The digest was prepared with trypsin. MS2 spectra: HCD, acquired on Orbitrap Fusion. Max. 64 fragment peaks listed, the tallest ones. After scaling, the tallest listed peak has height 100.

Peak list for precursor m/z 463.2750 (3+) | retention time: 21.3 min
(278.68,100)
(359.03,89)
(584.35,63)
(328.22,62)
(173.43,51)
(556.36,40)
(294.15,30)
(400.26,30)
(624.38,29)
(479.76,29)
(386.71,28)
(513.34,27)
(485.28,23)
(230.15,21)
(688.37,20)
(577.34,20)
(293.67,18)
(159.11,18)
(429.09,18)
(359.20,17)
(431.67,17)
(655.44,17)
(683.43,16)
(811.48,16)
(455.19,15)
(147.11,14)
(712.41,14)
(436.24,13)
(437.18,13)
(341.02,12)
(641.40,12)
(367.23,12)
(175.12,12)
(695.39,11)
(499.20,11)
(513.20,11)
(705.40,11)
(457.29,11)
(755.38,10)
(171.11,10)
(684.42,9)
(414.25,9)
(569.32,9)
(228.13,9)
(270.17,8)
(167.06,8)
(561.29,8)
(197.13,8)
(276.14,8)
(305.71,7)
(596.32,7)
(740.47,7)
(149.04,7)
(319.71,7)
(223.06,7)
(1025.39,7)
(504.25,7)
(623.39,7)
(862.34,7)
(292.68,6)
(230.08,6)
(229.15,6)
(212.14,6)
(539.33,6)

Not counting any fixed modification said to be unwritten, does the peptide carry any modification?
Yes, list oxidation on M11.

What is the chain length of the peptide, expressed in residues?
It contains 12 residues.

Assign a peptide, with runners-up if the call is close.
RKEAVVQIGIM[+15.9949]K (confidence 99%)

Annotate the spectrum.
147.11 y_1, 294.15 y_2, 577.34 y_5, 705.40 y_6, 414.25 b_3, 485.28 b_4, 584.35 b_5, 292.68 b_5 2+, 683.43 b_6, 811.48 b_7, 230.15 y_2-CH4SO, 276.14 y_2-H2O, 400.26 y_4-CH4SO, 513.34 y_5-CH4SO, 641.40 y_6-CH4SO, 688.37 y_6-NH3, 740.47 y_7-CH4SO, 457.29 a_4, 556.36 a_5

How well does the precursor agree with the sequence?
Theory gives m/z 463.2745; the error is then +1.1 ppm.

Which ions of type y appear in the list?
y1, y2, y5 and y6.

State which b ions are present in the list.
b3, b4, b5, b6 and b7.

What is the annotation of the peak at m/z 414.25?
m/z 414.25 is b_3: the first 3 residues (RKE), charge 1+.